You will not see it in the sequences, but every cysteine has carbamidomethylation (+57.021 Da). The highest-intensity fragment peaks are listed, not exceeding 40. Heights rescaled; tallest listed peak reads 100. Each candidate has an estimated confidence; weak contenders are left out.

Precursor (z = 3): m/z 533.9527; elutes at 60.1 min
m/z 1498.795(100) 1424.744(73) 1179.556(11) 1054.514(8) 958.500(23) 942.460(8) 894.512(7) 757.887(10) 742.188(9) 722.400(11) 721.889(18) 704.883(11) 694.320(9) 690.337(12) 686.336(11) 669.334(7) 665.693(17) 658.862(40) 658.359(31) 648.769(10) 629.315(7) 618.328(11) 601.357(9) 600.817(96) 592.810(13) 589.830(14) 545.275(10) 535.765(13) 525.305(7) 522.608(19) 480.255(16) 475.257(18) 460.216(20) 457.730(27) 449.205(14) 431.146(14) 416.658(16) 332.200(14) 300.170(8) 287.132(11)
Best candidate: TGQLLESYREYLK (90%)
Elemental formula: C72H114N18O23; Precursor error: +3.7 ppm; Explained intensity: 40%; Cleavages seen: 4 of 12; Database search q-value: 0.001; From protein: Fjo30 (fjo30, Q5EGM0); Position in protein: 142-154; Measured neutral mass: 1598.836 Da; Stretches of unproven order: G2-Q3, L5-E6, S7-K13
Assignments:
m/z 1498.795(100) [y12] 1424.744(73) [y11-17] 1179.556(11) [unknown] 1054.514(8) [unknown] 958.500(23) [y7] 942.460(8) [unknown] 894.512(7) [unknown] 757.887(10) [unknown] 742.188(9) [unknown] 722.400(11) [unknown] 721.889(18) [unknown] 704.883(11) [unknown] 694.320(9) [unknown] 690.337(12) [unknown] 686.336(11) [unknown] 669.334(7) [unknown] 665.693(17) [unknown] 658.862(40) [unknown] 658.359(31) [unknown] 648.769(10) [unknown] 629.315(7) [unknown] 618.328(11) [unknown] 601.357(9) [unknown] 600.817(96) [y9^2] 592.810(13) [unknown] 589.830(14) [unknown] 545.275(10) [unknown] 535.765(13) [y8-17^2] 525.305(7) [unknown] 522.608(19) [unknown] 480.255(16) [unknown] 475.257(18) [unknown] 460.216(20) [unknown] 457.730(27) [unknown] 449.205(14) [unknown] 431.146(14) [unknown] 416.658(16) [unknown] 332.200(14) [unknown] 300.170(8) [unknown] 287.132(11) [b3]

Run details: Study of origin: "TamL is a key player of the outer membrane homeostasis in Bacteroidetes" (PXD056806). Material from Flavobacterium johnsoniae was analysed. Sample conditions: medium: CYE medium. The protein sample was treated with trypsin for digestion. Instrument | timsTOF Pro.